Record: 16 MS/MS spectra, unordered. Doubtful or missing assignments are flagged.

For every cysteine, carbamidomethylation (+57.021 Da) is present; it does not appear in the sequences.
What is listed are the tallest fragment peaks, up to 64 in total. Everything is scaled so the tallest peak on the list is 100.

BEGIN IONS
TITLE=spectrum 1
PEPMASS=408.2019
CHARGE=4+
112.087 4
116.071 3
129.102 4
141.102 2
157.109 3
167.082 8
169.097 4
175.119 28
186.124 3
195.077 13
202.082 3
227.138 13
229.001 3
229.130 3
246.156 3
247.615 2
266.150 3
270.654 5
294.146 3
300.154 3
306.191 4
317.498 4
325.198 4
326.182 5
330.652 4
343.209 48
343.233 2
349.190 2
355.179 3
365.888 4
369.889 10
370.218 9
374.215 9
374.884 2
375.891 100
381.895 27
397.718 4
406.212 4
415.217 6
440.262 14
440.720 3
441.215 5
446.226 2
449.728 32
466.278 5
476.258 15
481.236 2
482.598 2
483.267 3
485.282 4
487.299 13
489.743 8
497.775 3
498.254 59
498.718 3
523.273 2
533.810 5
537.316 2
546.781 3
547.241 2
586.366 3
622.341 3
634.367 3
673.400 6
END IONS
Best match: SNSLRRDS(ph)PPPPAR (70%); or SNS(ph)LRRDSPPPPAR (20%); or S(ph)NSLRRDSPPPPAR (10%)
These differ only in where the modification sits.
Fragment annotation under the best match: Imm-R-NH3 at 112.087 | internal-PA-CO at 141.102 | y1-H2O at 157.109 | internal-PA at 169.097 | y1 at 175.119 | b2 at 202.082 | y2-NH3 at 229.130 | y2 at 246.156 | internal-PPA at 266.150 | y3-H2O at 325.198 | y3-NH3 at 326.182 | y3 at 343.209 | b6-NH3^2 at 349.190 | b7-H2O^2 at 406.212 | b7^2 at 415.217 | y4 at 440.262 | b8-H3PO4^2 at 449.728 | b9-H3PO4^2 at 498.254 | b8^2 at 498.718 | y5 at 537.316 | b10-H3PO4^2 at 546.781 | b9^2 at 547.241 | y6 at 634.367

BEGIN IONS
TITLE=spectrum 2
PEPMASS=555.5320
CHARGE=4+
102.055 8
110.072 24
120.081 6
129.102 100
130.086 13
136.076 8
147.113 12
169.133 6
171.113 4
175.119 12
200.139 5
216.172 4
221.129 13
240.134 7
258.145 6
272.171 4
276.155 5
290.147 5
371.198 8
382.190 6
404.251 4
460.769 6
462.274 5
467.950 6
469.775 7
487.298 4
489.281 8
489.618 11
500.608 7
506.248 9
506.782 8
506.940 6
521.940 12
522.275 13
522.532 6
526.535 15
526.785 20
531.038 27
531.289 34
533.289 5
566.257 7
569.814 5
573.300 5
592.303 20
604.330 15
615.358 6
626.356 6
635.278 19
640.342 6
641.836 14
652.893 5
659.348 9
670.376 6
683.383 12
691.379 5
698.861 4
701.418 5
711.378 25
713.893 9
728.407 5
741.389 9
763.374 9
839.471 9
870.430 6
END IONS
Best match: VRVDS(ph)TAKVAEIEHAEKEK (50%); or VRVDST(ph)AKVAEIEHAEKEK (50%)
These differ only in where the modification sits.
Fragment annotation under the best match: Imm-E at 102.055 | Imm-H at 110.072 | b2-NH3^2 at 120.081 | y1-H2O at 129.102 | y1-NH3 at 130.086 | y1 at 147.113 | y2-H2O at 258.145 | y2 at 276.155 | y6^2 at 371.198 | y3 at 404.251 | b9-H3PO4^2 at 469.775 | precursor-H3PO4^4 at 531.038 | precursor-H3PO4^4+i at 531.289 | y4 at 533.289 | b11-H3PO4^2 at 569.814 | y10^2 at 592.303 | y5 at 604.330 | b12-H3PO4^2 at 626.356 | b6-H3PO4 at 640.342 | y11^2 at 641.836 | b7-H3PO4 at 711.378 | y6 at 741.389 | b8-H3PO4 at 839.471 | y7 at 870.430

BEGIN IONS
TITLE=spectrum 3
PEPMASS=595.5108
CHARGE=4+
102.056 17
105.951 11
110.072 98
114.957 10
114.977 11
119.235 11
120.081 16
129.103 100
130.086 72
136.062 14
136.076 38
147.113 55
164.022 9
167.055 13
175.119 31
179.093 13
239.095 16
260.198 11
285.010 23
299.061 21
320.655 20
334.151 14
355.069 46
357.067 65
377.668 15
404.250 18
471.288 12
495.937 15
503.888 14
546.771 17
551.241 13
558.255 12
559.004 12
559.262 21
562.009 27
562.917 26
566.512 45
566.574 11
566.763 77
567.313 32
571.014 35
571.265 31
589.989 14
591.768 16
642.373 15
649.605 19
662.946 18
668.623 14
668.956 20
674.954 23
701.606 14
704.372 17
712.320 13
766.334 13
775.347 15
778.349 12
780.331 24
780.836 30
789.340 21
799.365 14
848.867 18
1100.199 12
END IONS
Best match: no reliable match

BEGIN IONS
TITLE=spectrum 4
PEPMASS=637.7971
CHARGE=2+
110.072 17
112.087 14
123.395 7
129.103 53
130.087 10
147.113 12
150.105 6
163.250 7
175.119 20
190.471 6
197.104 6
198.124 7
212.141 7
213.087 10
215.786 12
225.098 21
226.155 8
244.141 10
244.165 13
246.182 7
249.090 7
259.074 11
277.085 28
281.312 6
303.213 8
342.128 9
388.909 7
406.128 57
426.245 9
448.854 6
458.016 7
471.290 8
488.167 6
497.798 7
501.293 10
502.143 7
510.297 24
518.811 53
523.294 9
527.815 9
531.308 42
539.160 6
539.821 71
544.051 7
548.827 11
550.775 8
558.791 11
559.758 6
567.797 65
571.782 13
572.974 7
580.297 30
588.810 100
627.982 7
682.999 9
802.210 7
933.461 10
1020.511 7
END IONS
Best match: unidentified

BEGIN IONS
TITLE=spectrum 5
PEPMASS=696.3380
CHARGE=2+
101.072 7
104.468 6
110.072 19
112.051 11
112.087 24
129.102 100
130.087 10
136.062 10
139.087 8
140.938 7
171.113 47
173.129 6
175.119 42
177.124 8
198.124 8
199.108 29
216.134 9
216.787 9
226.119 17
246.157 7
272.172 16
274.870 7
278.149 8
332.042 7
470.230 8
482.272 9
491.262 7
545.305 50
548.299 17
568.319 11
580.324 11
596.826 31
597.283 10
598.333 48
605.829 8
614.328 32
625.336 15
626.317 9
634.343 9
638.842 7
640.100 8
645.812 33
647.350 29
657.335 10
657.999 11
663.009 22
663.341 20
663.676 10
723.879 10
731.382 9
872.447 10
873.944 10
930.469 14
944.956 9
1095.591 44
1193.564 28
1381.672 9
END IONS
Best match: TPPQQKS(ph)PTTAR (99%)
Elemental formula: C55H95N18O22P
Monoisotopic mass: 1390.6606 Da
Fragment annotation: Imm-Q at 101.072 | Imm-R-NH3 at 112.087 | a2 at 171.113 | y1 at 175.119 | internal-PQ-CO at 198.124 | b2 at 199.108 | internal-PQ at 226.119 | y2 at 246.157 | b3-H2O at 278.149 | internal-PQQK at 482.272 | y5 at 545.305 | y10-H3PO4^2 at 548.299 | y11-H3PO4^2 at 596.826 | y10^2 at 597.283 | y6-H3PO4 at 614.328 | y11^2 at 645.812 | precursor-H3PO4^2 at 647.350 | b6-NH3 at 663.341 | y10-H3PO4 at 1095.591 | y10 at 1193.564

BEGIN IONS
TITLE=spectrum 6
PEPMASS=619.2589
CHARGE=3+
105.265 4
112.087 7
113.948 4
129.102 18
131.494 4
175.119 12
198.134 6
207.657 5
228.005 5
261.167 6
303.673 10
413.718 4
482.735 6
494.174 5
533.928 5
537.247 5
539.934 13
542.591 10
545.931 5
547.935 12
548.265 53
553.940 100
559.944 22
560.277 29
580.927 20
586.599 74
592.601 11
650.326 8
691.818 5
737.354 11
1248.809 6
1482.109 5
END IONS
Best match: no peptide assigned

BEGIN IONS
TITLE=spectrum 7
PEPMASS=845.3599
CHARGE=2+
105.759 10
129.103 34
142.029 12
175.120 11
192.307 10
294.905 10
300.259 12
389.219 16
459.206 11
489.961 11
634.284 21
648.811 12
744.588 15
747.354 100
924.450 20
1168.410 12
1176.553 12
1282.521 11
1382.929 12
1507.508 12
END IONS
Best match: none found

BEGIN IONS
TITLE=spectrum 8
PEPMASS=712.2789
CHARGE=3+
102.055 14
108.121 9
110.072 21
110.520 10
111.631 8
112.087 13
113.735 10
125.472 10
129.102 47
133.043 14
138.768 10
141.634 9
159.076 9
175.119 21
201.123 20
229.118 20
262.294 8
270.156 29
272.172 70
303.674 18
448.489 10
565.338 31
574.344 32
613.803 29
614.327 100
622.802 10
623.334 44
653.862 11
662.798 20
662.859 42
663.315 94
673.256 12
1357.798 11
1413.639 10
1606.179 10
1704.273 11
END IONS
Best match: unidentified

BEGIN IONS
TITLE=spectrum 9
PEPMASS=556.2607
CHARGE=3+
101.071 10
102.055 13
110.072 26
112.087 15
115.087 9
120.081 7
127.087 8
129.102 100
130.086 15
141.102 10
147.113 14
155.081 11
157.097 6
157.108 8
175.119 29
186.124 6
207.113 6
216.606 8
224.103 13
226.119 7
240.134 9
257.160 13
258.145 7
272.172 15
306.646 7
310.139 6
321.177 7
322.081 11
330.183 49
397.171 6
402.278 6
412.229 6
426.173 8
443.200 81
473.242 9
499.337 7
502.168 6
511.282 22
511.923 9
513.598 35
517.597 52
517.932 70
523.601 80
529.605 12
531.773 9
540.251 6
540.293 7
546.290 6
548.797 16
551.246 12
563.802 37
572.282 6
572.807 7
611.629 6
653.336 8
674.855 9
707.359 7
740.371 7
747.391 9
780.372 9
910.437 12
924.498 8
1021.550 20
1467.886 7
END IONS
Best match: unassigned

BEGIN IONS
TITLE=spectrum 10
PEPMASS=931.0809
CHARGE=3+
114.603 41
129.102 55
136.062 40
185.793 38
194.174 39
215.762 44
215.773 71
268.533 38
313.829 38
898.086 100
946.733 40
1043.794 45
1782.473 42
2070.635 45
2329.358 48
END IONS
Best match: unassigned

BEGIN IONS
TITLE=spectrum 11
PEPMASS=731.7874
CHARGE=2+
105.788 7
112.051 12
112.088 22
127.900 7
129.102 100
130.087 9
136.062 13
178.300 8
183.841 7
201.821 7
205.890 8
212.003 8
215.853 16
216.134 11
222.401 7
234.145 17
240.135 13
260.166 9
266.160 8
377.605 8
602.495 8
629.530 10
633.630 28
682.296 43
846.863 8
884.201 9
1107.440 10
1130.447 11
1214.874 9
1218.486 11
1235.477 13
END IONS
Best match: unidentified

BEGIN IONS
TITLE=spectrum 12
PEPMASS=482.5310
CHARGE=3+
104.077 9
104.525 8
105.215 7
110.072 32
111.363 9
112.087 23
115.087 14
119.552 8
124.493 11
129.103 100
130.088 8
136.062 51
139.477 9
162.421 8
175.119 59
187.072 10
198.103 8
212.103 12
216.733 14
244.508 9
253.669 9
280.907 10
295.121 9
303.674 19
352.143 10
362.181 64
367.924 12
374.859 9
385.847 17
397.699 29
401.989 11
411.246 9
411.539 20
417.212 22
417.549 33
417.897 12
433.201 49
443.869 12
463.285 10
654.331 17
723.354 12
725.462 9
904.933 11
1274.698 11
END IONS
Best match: none found

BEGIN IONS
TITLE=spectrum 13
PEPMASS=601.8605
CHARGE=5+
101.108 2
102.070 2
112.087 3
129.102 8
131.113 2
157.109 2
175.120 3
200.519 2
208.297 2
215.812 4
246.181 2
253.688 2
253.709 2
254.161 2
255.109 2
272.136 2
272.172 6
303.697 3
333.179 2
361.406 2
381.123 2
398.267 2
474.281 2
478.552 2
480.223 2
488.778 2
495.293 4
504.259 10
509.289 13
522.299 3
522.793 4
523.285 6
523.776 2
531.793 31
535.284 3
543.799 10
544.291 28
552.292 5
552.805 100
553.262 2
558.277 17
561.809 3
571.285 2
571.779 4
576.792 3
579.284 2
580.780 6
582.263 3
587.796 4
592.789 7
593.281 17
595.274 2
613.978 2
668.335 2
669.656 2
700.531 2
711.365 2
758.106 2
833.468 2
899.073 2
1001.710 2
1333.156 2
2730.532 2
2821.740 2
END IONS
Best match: no reliable match

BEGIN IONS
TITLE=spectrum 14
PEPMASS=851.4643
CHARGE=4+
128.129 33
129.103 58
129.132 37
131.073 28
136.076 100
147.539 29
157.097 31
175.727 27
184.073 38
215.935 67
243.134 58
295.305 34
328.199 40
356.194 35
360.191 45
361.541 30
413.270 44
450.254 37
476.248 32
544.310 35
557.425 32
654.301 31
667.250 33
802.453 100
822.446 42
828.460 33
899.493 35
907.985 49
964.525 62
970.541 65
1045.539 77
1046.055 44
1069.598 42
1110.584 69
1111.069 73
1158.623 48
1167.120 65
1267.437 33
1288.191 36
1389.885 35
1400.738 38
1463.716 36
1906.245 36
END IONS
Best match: none found

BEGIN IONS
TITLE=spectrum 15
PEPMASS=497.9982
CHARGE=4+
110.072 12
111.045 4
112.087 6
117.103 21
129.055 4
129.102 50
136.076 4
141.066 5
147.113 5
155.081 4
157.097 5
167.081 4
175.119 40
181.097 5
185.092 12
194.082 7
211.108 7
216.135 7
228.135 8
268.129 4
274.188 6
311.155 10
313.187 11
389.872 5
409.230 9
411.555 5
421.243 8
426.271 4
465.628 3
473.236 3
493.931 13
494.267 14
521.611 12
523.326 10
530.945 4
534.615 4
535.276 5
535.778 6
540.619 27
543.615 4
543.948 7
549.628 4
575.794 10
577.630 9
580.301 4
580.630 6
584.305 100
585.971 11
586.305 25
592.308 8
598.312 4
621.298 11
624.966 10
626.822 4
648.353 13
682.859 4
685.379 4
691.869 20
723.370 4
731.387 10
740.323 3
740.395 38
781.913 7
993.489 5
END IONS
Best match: VQTT(ph)PSKPGGDRYIPHR (90%); or VQT(ph)TPSKPGGDRYIPHR (5%)
These differ only in where the modification sits.
Elemental formula: C83H134N27O28P
Monoisotopic mass: 1987.9629 Da
Fragment annotation under the best match: Imm-H at 110.072 | Imm-R-NH3 at 112.087 | Imm-Y at 136.076 | internal-PG at 155.081 | internal-PS-CO at 157.097 | internal-PS-H2O at 167.081 | y1 at 175.119 | internal-PS at 185.092 | b2-NH3 at 211.108 | internal-SK at 216.135 | b2 at 228.135 | internal-PSK at 313.187 | y10^3 at 389.872 | y3 at 409.230 | y6^2 at 421.243 | y16^4 at 473.236 | y13^3 at 493.931 | y13^3+i at 494.267 | y9^2 at 535.778 | y10-NH3^2 at 575.794 | y10^2 at 584.305 | y11^2 at 648.353 | y12-H2O^2 at 682.859 | y5 at 685.379 | y12^2 at 691.869 | y13-H2O^2 at 731.387 | y13^2 at 740.395 | y14-H3PO4^2 at 781.913

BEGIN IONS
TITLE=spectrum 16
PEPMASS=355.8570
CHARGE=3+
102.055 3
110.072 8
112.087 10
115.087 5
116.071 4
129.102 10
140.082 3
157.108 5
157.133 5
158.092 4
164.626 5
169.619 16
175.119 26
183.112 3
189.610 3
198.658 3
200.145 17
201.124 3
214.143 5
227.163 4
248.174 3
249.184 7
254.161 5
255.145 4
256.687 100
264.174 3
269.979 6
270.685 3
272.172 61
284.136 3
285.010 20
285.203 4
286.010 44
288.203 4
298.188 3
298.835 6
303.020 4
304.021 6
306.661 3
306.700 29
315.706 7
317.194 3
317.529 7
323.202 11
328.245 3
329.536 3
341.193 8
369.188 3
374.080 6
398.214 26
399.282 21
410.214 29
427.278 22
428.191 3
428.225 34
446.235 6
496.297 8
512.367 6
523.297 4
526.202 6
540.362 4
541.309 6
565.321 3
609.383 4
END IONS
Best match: RKAALSS(ph)PR (95%); or RKAALS(ph)SPR (5%)
These differ only in where the modification sits.
Elemental formula: C41H77N16O15P
Monoisotopic mass: 1064.5492 Da
Fragment annotation under the best match: Imm-R-NH3 at 112.087 | y1-H2O at 157.108 | y1-NH3 at 158.092 | b3-H2O^2 at 169.619 | y1 at 175.119 | b4^2 at 214.143 | y2-H2O at 254.161 | y2-NH3 at 255.145 | b5^2 at 270.685 | y2 at 272.172 | b2 at 285.203 | a3 at 328.245 | y3-H3PO4 at 341.193 | a4 at 399.282 | b4 at 427.278 | y4-H3PO4 at 428.225 | a5 at 512.367 | y4 at 526.202 | b5 at 540.362 | y5-H3PO4 at 541.309 | b6-H2O at 609.383

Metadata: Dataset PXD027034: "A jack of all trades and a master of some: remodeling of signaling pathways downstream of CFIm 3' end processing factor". Organism: Homo sapiens. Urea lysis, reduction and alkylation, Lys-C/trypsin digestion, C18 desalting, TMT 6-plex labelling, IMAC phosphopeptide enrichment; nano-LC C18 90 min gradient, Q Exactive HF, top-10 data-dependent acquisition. Which instrument? Q Exactive HF.